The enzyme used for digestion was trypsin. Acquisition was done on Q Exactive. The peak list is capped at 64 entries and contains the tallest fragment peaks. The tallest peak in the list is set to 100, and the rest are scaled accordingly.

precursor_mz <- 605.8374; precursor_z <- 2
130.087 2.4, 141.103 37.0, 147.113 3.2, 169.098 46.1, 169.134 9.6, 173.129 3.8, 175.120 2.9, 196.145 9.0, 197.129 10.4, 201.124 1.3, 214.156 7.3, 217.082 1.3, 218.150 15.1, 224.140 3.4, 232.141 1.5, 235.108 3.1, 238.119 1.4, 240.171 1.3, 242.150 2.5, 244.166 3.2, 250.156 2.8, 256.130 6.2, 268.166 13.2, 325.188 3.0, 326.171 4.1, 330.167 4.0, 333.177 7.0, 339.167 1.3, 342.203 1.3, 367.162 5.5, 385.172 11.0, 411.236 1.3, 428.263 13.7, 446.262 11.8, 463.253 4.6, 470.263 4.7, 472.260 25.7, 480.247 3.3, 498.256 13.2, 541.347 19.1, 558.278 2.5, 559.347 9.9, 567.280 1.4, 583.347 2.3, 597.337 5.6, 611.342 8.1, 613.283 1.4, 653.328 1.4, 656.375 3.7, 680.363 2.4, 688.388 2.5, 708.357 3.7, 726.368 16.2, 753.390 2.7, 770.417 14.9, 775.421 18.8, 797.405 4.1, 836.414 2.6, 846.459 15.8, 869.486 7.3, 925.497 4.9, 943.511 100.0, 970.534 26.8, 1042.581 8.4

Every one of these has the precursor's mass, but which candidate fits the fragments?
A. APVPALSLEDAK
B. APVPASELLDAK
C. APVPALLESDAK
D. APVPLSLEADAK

B: APVPASELLDAK. Looking at matched b and y ions, we get 10 for A, 13 for B, 10 for C and 9 for D.

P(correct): 0.99
Explained peaks: y1 at 147.113, y2 at 218.150, y3 at 333.177, y4 at 446.262, y5 at 559.347, y6 at 688.388, y7 at 775.421, y8 at 846.459, y9 at 943.511, y9 2+ at 472.260, y10 at 1042.581, b2 at 169.098, b3 at 268.166, y1-NH3 at 130.087, y2-NH3 at 201.124, y9-H2O at 925.497, y9-H2O 2+ at 463.253, b3-H2O at 250.156, a2 at 141.103, a3 at 240.171, internal PV-CO at 169.134, internal PV at 197.129, internal SE at 217.082, internal PAS-H2O at 238.119, internal PAS at 256.130, internal SEL at 330.167, internal LLD at 342.203, internal PASE at 385.172, internal PASEL at 498.256, internal PASELL at 611.342